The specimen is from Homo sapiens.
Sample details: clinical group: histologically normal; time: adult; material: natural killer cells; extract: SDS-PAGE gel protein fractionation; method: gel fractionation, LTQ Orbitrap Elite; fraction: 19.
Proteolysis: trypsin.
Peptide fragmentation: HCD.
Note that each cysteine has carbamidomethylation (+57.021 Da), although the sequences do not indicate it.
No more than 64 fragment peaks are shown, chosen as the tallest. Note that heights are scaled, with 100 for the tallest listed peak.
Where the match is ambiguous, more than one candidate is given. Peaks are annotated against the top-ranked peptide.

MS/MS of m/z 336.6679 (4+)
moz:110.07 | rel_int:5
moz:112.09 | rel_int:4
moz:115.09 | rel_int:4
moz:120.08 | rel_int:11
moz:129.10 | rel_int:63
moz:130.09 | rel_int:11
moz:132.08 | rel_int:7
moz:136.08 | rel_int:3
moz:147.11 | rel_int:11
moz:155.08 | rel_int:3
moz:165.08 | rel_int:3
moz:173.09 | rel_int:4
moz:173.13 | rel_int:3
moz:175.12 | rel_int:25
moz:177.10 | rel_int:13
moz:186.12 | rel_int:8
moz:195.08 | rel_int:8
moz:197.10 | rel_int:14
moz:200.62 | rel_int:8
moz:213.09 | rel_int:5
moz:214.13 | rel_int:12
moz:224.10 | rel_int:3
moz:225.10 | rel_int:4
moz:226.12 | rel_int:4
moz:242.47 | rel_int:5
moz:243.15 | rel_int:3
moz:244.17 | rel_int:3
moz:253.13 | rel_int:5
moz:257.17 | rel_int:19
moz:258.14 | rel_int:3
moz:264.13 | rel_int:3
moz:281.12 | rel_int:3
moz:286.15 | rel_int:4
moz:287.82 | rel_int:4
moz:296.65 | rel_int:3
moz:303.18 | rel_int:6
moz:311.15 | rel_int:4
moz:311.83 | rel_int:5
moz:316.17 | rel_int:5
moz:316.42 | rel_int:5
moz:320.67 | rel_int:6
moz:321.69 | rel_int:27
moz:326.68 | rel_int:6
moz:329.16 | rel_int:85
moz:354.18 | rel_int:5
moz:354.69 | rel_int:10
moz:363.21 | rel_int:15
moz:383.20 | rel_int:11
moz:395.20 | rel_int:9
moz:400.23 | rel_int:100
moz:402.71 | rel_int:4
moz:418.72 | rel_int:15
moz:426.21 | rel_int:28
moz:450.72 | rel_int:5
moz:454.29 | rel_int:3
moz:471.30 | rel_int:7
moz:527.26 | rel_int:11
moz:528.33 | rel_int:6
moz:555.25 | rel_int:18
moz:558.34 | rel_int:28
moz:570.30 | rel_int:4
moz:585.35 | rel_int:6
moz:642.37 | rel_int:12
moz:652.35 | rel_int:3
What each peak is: 175.12 [y1] | 303.18 [y2] | 400.23 [y3] | 200.62 [y3^2+] | 528.33 [y4] | 585.35 [y5] | 642.37 [y6] | 321.69 [y6^2+] | 395.20 [y7^2+] | 214.13 [b2] | 329.16 [b3] | 165.08 [b3^2+] | 426.21 [b4] | 555.25 [b5] | 286.15 [y2-NH3] | 383.20 [y3-NH3] | 363.21 [y7-CH4SO^2+] | 450.72 [y8-H2O^2+] | 197.10 [b2-NH3] | 311.15 [b3-H2O] | 527.26 [a5] | 320.67 [precursor-CH4SO^4+] | 186.12 [GK internal] | 213.09 [DP internal] | 226.12 [PQ internal] | 243.15 [GGK internal] | 112.09 [imm. R-NH3]
Likeliest peptide: GRDPEM[Oxidation]GGKPQR (almost certain)
PTMs: oxidation on M6; Mass error: +1.0 ppm; Matched intensity: 59%; Backbone bonds with an ion: 10 of 11; Precursor neutral mass: 1342.642 Da